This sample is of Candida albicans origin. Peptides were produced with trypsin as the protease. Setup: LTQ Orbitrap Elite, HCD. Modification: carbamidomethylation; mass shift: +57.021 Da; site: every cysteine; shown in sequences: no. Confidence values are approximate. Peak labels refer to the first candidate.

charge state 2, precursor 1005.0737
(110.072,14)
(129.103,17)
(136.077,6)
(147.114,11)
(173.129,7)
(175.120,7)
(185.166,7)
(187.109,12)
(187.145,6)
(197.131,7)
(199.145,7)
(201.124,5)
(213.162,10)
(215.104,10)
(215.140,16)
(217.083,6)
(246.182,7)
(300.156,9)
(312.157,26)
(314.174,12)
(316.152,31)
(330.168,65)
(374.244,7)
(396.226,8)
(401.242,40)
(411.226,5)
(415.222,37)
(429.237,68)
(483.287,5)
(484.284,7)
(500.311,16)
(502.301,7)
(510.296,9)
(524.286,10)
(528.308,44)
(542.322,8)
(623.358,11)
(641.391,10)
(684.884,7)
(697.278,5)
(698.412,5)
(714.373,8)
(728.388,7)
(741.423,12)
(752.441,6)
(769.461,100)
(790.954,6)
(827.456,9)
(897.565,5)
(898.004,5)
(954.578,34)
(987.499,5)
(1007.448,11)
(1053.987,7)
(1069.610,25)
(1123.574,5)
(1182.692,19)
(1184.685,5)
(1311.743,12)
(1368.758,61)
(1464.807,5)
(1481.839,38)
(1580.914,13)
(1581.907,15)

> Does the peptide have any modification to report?
No, there is none to report.

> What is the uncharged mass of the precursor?
M = (m/z − 1.00728) × 2 = 2008.133 Da.

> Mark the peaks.
147.114 (y1 +K) | 246.182 (y2 +V) | 374.244 (y3 +Q) | 502.301 (y4 +Q) | 769.461 (y7 +PGL) | 897.565 (y8 +K) | 954.578 (y9 +G) | 1069.610 (y10 +D) | 1182.692 (y11 +I) | 1311.743 (y12 +E) | 1368.758 (y13 +G) | 684.884 (y13++) | 1481.839 (y14 +L) | 741.423 (y14++) | 1580.914 (y15 +V) | 790.954 (y15++) | 898.004 (y17++ +DV) | 215.140 (b2 +IT) | 330.168 (b3 +D) | 429.237 (b4 +V) | 528.308 (b5 +V) | 641.391 (b6 +L) | 698.412 (b7 +G) | 827.456 (b8 +E) | 129.103 (y1-H2O) | 752.441 (y7-NH3) | 1464.807 (y14-NH3) | 197.131 (b2-H2O) | 312.157 (b3-H2O) | 411.226 (b4-H2O) | 510.296 (b5-H2O) | 187.145 (a2) | 401.242 (a4) | 500.311 (a5) | 185.166 (internal-VL-CO) | 187.109 (internal-DV-CO) | 199.145 (internal-VV) | 213.162 (internal-VL) | 215.104 (internal-DV) | 217.083 (internal-TD) | 300.156 (internal-LGE) | 314.174 (internal-DVV) | 316.152 (internal-TDV) | 396.226 (internal-PGLQ) | 415.222 (internal-TDVV) | 524.286 (internal-PGLQQ) | 623.358 (internal-PGLQQV) | 1581.907 (y15 isotope)

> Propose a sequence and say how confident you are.
ITDVVLGEIDGKPGLQQVK
Estimated confidence: secure, 99%
Next best: none in contention

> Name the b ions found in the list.
b2, b3, b4, b5, b6, b7 and b8.

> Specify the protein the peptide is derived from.
Mitochondrial 37S ribosomal protein PET123 (CAALFM_C600550WA, Q59NG6), residues 262 to 280.

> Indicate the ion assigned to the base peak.
The ion y7 gives the peak at m/z 769.461; it corresponds to the last 7 residues (PGLQQVK), charge 1+.